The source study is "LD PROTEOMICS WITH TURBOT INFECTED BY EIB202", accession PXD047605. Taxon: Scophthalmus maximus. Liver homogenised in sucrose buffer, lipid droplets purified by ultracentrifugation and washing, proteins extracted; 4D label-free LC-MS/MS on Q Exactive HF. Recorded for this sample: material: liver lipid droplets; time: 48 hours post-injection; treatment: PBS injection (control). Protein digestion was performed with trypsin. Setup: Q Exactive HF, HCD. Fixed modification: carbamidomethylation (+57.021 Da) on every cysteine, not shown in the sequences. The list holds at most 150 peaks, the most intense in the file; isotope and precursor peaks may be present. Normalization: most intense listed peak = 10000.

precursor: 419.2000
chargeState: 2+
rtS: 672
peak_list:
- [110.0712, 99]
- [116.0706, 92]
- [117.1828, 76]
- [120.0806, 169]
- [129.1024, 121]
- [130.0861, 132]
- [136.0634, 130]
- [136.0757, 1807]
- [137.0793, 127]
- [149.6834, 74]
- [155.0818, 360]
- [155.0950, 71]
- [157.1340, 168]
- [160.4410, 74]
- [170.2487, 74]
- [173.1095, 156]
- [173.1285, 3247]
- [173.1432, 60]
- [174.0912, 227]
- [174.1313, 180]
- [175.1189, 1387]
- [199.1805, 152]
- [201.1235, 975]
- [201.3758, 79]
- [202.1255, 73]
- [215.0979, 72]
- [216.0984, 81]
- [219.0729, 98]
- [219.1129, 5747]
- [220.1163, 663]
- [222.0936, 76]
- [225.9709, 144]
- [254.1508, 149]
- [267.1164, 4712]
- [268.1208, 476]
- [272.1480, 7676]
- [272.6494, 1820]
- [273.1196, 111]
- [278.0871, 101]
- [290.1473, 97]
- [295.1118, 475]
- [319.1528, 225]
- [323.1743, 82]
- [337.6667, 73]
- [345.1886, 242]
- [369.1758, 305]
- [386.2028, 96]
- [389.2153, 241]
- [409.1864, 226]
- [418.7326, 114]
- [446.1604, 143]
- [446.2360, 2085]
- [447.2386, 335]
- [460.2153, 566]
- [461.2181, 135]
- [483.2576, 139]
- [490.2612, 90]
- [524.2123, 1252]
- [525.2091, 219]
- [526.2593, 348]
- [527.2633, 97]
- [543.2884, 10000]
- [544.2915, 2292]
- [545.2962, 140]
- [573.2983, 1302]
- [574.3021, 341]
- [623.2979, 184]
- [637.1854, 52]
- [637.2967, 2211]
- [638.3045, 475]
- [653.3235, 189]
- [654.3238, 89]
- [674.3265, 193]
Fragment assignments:
543.29 → y5
272.15 → y5++
267.12 → a2
544.29 → y5 isotope
446.24 → y4
272.65 → y5++ isotope
136.08 → imm Y
175.12 → y1
268.12 → a2 isotope
295.11 → b2
155.08 → internal PG
526.26 → y5-NH3
447.24 → y4 isotope
369.18 → internal PGVD
389.22 → y3
674.33 → y6
254.15 → internal PGV
545.30 → y5 2nd isotope
137.08 → imm Y isotope
273.12 → y2-NH3
527.26 → y5-NH3 isotope
290.15 → y2
337.67 → y6++
Top candidate: YMPGVDR (near certain, 99%)
Modified residues: none; Molecular formula: C36H56N10O11S; Explained intensity: 62%; Bonds covered: 6 of 6